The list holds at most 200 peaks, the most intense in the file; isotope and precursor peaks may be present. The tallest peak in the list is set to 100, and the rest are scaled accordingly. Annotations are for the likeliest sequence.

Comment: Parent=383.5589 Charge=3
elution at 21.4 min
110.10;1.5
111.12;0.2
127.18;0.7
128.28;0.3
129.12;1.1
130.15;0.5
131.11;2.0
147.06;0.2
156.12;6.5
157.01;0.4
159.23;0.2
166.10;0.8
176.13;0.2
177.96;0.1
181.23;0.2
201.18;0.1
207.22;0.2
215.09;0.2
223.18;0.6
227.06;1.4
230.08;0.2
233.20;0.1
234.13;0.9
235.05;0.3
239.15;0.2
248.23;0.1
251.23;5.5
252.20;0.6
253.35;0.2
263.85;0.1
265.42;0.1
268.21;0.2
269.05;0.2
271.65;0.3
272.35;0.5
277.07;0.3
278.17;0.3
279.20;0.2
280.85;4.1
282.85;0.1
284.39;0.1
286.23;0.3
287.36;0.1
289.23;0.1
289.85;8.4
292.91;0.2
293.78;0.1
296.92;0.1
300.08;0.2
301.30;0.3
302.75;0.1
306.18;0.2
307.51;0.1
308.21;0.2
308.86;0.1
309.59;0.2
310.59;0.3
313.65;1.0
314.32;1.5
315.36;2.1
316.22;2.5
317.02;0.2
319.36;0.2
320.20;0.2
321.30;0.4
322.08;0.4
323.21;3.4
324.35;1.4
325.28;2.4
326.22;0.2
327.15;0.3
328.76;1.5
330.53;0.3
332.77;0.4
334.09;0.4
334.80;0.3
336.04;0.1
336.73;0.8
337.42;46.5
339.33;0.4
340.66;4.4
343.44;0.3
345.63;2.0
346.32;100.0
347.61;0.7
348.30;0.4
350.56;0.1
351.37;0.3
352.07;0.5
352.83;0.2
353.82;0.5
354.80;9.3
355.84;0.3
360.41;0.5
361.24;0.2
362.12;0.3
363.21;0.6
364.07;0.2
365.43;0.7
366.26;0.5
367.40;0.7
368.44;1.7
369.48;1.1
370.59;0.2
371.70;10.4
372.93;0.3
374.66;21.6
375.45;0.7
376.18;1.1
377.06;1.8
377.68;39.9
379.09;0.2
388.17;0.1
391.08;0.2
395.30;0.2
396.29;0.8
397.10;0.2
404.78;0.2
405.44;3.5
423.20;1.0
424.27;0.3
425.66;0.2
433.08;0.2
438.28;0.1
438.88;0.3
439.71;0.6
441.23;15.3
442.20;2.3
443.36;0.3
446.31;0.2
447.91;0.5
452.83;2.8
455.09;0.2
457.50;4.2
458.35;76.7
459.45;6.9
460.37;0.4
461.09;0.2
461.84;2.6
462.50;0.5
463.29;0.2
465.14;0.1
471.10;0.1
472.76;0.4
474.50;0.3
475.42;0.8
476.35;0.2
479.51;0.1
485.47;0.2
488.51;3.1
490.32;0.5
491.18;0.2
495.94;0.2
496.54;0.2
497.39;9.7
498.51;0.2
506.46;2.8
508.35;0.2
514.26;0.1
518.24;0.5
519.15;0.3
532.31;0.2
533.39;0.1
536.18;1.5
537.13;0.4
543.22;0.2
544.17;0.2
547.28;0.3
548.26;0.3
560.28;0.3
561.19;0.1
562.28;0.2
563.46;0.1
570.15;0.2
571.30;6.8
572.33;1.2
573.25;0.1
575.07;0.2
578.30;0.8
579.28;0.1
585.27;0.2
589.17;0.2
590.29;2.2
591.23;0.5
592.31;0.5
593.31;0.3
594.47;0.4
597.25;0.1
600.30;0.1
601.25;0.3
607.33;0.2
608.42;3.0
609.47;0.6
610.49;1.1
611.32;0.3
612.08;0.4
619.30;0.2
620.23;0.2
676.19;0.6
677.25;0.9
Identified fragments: 156.12 (y1), 441.23 (y4), 289.85 (y5(2+)), 346.32 (y6(2+)), 458.35 (b2), 571.30 (b3), 354.80 (b4(2+)), 405.44 (b5(2+)), 461.84 (b6(2+)), 497.39 (b7(2+)), 337.42 (y6-H2O(2+)), 315.36 (a1), 377.68 (prec-H2O(3+)), 442.20 (y4 M+1), 459.45 (b2 M+1), 572.33 (b3 M+1)
Best hit: (tmt)-LDIHTLAH (prob. 99%)
Elemental formula: C49[13C]4H86N13[15N]O14
Share of listed intensity explained: 70%
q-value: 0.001
Source protein: GTPase-activating protein and VPS9 domain-containing protein 1 (GAPVD1, Q14C86)
Residues: 4-11
Neutral mass: 1147.655 Da
Specificity: one end was not made by the enzyme
Residues whose order the peaks leave open: L1-D2

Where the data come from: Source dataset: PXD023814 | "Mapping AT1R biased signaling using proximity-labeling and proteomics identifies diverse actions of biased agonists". The sample analysed here came from Homo sapiens. Recorded for this sample: material: cells (streptavidin-enriched proximity-labeled proteins); genotype: doxycycline-inducible AT1R-APEX overexpression; extract: biotin-streptavidin enrichment; method: TMT multiplexed labeling, Orbitrap. The proteins underwent trypsin digestion. Frag. method: CID. The fragment scans are low resolution (about ±0.5 m/z).